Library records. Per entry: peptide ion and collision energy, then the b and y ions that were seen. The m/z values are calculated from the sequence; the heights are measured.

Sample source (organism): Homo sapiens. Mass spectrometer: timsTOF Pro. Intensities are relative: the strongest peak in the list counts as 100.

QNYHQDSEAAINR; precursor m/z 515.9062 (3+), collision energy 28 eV
- (289.162, 46) <y2>
- (402.246, 81) <y3>
- (473.283, 100) <y4>
- (543.231, 37) <b4>
- (544.320, 39) <y5>
- (570.773, 69) <y10^2>
- (652.305, 66) <y11^2>
- (673.363, 74) <y6>
- (709.326, 42) <y12^2>
- (760.395, 75) <y7>
- (875.422, 22) <y8>
- (1003.480, 34) <y9>

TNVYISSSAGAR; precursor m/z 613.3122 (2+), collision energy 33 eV
- (246.156, 55) <y2>
- (315.166, 72) <b3>
- (461.247, 56) <y5>
- (548.279, 100) <y6>
- (591.314, 81) <b5>
- (635.311, 89) <y7>
- (748.395, 73) <y8>
- (911.458, 47) <y9>
- (1010.527, 49) <y10>

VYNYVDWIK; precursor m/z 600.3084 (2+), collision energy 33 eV
- (263.139, 24) <b2>
- (377.182, 21) <b3>
- (446.276, 21) <y3>
- (540.245, 9) <b4>
- (561.303, 41) <y4>
- (639.314, 10) <b5>
- (660.372, 40) <y5>
- (823.435, 21) <y6>
- (937.478, 100) <y7>
- (1100.541, 22) <y8>

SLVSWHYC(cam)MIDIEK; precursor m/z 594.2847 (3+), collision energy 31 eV
- (276.155, 87) <y2>
- (389.239, 91) <y3>
- (504.266, 86) <y4>
- (604.776, 100) <y9^2>
- (617.350, 50) <y5>
- (639.294, 40) <b10^2>
- (697.815, 74) <y10^2>
- (741.331, 88) <y11^2>
- (790.865, 60) <y12^2>
- (908.422, 45) <y7>
- (1071.485, 66) <y8>
- (1208.544, 49) <y9>
- (1505.692, 56) <b12>

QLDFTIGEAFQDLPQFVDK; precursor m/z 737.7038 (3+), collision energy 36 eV
- (357.177, 100) <b3>
- (504.245, 64) <b4>
- (508.277, 96) <y4>
- (605.293, 42) <b5>
- (618.817, 36) <y10^2>
- (636.335, 52) <y5>
- (718.377, 28) <b6>
- (733.388, 46) <y6>
- (775.398, 52) <b7>
- (846.472, 46) <y7>
- (904.441, 88) <b8>
- (961.499, 42) <y8>
- (975.478, 38) <b9>
- (1089.557, 60) <y9>
- (1122.547, 22) <b10>
- (1250.605, 42) <b11>
- (1365.632, 19) <b12>

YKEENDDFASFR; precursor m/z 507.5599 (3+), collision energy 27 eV
- (322.187, 39) <y2>
- (409.219, 61) <y3>
- (421.208, 46) <b3>
- (480.257, 100) <y4>
- (550.251, 19) <b4>
- (600.246, 32) <b10^2>
- (627.325, 44) <y5>
- (742.352, 21) <y6>
- (779.321, 39) <b6>
- (857.379, 35) <y7>
- (894.348, 21) <b7>

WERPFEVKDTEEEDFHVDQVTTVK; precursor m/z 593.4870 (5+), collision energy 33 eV
- (423.201, 27) <b6^2>
- (448.277, 30) <y4>
- (472.230, 62) <b3>
- (513.783, 61) <y9^2>
- (547.345, 96) <y5>
- (587.317, 38) <y10^2>
- (644.820, 62) <b10^2>
- (675.404, 33) <y6>
- (716.352, 60) <b5>
- (773.862, 62) <b12^2>
- (790.430, 52) <y7>
- (838.394, 100) <y14^2>
- (889.499, 36) <y8>
- (895.897, 51) <b14^2>
- (944.462, 11) <b7>
- (946.431, 43) <y16^2>
- (969.431, 65) <b15^2>
- (1026.558, 29) <y9>
- (1173.626, 9) <y10>

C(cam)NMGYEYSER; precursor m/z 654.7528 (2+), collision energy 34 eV
- (275.081, 53) <b2>
- (391.194, 45) <y3>
- (406.121, 45) <b3>
- (554.257, 37) <y4>
- (683.299, 100) <y5>
- (755.249, 12) <b6>
- (846.363, 19) <y6>
- (903.384, 62) <y7>
- (918.312, 12) <b7>
- (1034.425, 43) <y8>
- (1148.468, 13) <y9>